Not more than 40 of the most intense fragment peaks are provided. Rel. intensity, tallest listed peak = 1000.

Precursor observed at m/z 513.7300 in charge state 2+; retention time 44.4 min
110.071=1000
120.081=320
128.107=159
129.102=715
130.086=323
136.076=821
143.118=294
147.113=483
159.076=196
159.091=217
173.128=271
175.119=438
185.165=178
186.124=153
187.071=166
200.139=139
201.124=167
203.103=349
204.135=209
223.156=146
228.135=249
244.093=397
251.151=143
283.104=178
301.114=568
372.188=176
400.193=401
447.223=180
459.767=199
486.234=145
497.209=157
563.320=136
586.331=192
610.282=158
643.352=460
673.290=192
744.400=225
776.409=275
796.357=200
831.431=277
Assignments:
129.102  y1-H2O
130.086  y1-NH3
136.076  immonium Y
147.113  y1
159.091  immonium W
186.124  y2-H2O
203.103  a2
204.135  y2
283.104  int NEG-H2O
301.114  int NEG
447.223  y4
610.282  y5
796.357  y6
Top hit: TEWYNEGK
Assignment confidence: 99%
Alternative assignments: nothing close
Modifications: none; Molecular formula: C46H63N11O16; Calculated mass: 1025.4454 Da; Precursor mass error: +0.0 ppm; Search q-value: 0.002; Protein: Small ribosomal subunit protein uS3 (rpsC, A0A857DEF4); Residues: 164-171; Stretches of unproven order: T1-E2, N5-E6

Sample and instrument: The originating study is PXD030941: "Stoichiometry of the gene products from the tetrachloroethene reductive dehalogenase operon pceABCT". Sample from Dehalobacter restrictus. Cleaved with trypsin. Acquisition: HCD on Orbitrap Exploris 480.